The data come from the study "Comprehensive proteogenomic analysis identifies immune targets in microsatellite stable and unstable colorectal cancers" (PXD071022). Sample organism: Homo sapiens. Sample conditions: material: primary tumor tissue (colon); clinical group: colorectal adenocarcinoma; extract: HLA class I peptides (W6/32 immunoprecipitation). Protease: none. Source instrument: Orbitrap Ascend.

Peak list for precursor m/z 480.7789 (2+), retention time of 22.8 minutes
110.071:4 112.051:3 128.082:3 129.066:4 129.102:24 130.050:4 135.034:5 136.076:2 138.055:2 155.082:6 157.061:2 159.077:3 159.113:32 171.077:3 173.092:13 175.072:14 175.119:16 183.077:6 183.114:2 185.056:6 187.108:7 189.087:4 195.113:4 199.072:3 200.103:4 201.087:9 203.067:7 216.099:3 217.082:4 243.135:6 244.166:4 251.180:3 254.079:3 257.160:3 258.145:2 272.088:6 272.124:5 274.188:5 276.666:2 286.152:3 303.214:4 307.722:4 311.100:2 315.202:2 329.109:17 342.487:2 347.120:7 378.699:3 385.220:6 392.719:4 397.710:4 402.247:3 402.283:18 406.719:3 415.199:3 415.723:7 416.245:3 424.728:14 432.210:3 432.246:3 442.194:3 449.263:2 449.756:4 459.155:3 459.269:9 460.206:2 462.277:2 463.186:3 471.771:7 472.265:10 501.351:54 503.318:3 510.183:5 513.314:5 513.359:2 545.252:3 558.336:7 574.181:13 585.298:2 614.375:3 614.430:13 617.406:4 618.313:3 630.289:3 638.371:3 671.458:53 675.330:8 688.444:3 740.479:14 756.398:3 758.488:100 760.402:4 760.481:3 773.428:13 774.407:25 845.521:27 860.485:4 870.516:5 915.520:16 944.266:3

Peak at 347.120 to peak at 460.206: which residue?
A difference of 113.086 is observed; it matches leucine or isoleucine (L/I), residue mass 113.084.

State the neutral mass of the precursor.
Neutral mass = 2 × (m/z − 1.00728) = 959.543 Da.

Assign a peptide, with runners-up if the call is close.
DSSGIVVKR (confidence 99%)

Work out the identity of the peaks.
y1: 175.119
y2: 303.214
y3: 402.283
y4: 501.351
y4^2: 251.180
y5: 614.430
y5^2: 307.722
y6: 671.458
y7: 758.488
y8: 845.521
b2: 203.067
b4: 347.120
b5: 460.206
y7-H2O: 740.479
b2-H2O: 185.056
b3-H2O: 272.088
b4-H2O: 329.109
b5-H2O: 442.194
a2: 175.072
a5: 432.210
prec-H2O^2: 471.771
prec-NH3^2: 472.265
internal SGI: 258.145

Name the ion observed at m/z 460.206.
m/z 460.206 is assigned as b5, that is, the first 5 residues (DSSGI), charge 1+.